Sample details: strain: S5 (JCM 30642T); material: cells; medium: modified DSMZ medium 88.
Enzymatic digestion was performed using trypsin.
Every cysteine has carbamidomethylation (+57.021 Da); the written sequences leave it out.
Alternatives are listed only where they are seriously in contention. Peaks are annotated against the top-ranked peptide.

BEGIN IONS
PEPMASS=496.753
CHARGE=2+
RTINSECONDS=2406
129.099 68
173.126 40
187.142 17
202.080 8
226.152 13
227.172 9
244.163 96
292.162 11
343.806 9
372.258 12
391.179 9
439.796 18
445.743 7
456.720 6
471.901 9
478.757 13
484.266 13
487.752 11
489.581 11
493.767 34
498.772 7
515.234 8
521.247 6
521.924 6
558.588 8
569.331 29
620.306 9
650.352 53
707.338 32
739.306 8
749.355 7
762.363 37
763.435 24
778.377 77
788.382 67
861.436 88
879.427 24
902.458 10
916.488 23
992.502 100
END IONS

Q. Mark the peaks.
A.
187.142	a2
244.163	y2
487.752	precursor-H2O++
620.306	y5
707.338	y6
749.355	b7
778.377	y7
879.427	y8
992.502	precursor

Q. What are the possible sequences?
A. LTASFNDPK (99%)

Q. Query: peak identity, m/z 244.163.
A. Ion: y2. m/z: 244.163. Corresponds to the last 2 residues (PK), charge 1+.